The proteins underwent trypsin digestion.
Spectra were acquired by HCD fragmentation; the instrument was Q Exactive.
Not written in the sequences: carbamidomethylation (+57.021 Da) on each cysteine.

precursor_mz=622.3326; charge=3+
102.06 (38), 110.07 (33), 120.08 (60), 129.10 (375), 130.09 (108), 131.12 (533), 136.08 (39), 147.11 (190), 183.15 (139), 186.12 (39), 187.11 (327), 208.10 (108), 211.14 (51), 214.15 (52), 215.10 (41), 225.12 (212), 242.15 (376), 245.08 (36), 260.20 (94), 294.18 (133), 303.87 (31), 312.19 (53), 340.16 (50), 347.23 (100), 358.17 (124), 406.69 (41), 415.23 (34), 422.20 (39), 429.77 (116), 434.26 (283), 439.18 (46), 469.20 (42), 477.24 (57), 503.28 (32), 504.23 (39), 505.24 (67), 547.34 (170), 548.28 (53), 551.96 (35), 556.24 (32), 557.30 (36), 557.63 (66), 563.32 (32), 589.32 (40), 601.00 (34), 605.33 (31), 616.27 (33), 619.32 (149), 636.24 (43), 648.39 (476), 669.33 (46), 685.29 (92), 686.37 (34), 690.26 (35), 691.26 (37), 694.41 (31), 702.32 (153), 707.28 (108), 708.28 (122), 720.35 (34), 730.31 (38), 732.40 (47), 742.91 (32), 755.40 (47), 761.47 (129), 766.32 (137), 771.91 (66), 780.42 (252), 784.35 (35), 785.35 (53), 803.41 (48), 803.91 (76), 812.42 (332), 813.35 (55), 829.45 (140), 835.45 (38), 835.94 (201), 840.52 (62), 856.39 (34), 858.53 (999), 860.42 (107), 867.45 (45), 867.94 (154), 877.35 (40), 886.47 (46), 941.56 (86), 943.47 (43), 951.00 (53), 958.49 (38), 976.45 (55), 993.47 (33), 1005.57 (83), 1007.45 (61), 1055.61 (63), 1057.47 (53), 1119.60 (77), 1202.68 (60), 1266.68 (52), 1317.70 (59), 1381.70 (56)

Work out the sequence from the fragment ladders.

The precursor's neutral mass is 1863.976 Da, given m/z 622.3326 and charge 3+.

Stepping through the y ions from the C-terminus, beginning from water plus a proton (19.018):
y1 147.11: +128.09 = K
y2 260.20: +113.09 = L/I
y3 347.23: +87.03 = S
y4 434.26: +87.03 = S
y5 547.34: +113.08 = L/I
y6 648.39: +101.05 = T
y7 761.47: +113.08 = L/I
y8 858.53: +97.06 = P
y9 1005.57: +147.04 = M(+15.99)
y10 1119.60: +114.03 = N
y11 1266.68: +147.08 = F
y12 1381.70: +115.02 = D
Intact peptide (MH+) less the final y ion: 483.28 = an unresolved gap

b ions, from the N-terminus, starting at a proton (1.007):
b2 242.15: +241.14 = possibly L/I + Q
b? 860.42: +618.27 = an unresolved gap
b? 1007.45: +147.03 = M(+15.99)

Across the two ladders, b 242.15 to the complement of y 1381.70: 242.14 = possibly E + L/I, or K + N

Putting the steps together: <241.14><242.14>DFNM(ox)PLTLSSLK. This is not a full sequence. I and L are not distinguished.

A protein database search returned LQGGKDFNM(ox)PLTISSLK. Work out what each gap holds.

The gap of 241.14 is LQ, calculated 241.143.
The gap of 242.14 is GGK, calculated 242.138.
Whole peptide: calculated 1863.976 Da, measured 1863.976.

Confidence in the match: almost certain, 99%
Peaks accounted for:
120.08: immonium F
129.10: y1-H2O
130.09: y1-NH3
147.11: y1
183.15: int PL-CO
186.12: int GK
211.14: int PL
214.15: a2
225.12: b2-NH3
242.15: b2
260.20: y2
294.18: int PLT-H2O
312.19: int PLT
347.23: y3
358.17: int GGKD
422.20: b8-NH3^2+
429.77: y8^2+
434.26: y4
503.28: y9^2+
504.23: b9^2+
505.24: int KDFN
547.34: y5
601.00: precursor-CH4SO^3+
648.39: y6
755.40: y13^2+
761.47: y7
780.42: y15-CH4SO^2+
803.91: y15-NH3^2+
812.42: y15^2+
840.52: y8-H2O
858.53: y8
860.42: b8
867.45: y16-H2O^2+
867.94: y16-NH3^2+
941.56: y9-CH4SO
943.47: b9-CH4SO
1005.57: y9
1007.45: b9
1055.61: y10-CH4SO
1119.60: y10
1202.68: y11-CH4SO
1266.68: y11
1317.70: y12-CH4SO
1381.70: y12